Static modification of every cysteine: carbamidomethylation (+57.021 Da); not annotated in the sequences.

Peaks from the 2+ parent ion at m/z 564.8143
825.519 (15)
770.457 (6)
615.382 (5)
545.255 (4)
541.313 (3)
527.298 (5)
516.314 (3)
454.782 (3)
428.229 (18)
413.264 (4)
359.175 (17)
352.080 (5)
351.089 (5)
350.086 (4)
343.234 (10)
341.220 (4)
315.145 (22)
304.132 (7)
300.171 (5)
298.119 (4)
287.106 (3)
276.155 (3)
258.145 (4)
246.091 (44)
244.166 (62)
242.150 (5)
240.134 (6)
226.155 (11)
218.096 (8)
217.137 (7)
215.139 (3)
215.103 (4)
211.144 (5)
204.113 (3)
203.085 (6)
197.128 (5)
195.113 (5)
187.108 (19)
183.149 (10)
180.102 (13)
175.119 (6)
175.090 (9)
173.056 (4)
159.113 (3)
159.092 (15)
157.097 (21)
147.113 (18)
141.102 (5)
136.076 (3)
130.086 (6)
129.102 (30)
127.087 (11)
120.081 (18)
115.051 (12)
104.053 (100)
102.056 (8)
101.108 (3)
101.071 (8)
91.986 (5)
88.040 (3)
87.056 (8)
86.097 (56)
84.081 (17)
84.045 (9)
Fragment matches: 147.113 -> y1 +K, 244.166 -> y2 +P, 343.234 -> y3 +V, 770.457 -> y6 +WQI, 115.051 -> b1 +[Carbamyl]-A, 246.091 -> b2 +M, 359.175 -> b3 +L, 545.255 -> b4 +W, 129.102 -> y1-18, 130.086 -> y1-17, 226.155 -> y2-18, 87.056 -> a1, 218.096 -> a2, 197.128 -> internal-VP, 242.150 -> internal-QI, 300.171 -> internal-LW, 315.145 -> internal-WQ, 341.220 -> internal-QIV, 428.229 -> internal-LWQ, 527.298 -> internal-WQIV, 541.313 -> internal-LWQI, 84.045 -> imm. Q-17, 84.081 -> imm. K-17, 86.097 -> imm. L/I, 101.071 -> imm. Q, 101.108 -> imm. K, 104.053 -> imm. M, 159.092 -> imm. W
Likeliest peptide: [Carbamyl]-AMLWQIVPK
Posterior probability: 90%
Close rivals: nothing close
PTMs: carbamylation on the N-terminus | Molecular formula: C53H85N13O12S | Calculated monoisotopic mass: 1127.6161 Da | Mass error: -1.8 ppm | Intensity explained: 68% | Bonds covered: 7 of 8 | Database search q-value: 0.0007 | Protein match: DNA-directed RNA polymerase subunit beta' (rpoC, A0A191W0Z3) | Taxon: Vibrio anguillarum | Precursor neutral mass: 1127.614 Da | Order not shown by the fragments: Q5-I6

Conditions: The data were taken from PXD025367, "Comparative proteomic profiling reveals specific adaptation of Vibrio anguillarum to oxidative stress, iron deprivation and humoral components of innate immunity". Source species: Vibrio anguillarum. Proteins were subjected to digestion with trypsin. Peptides were fragmented with HCD and the spectra were recorded on Q Exactive.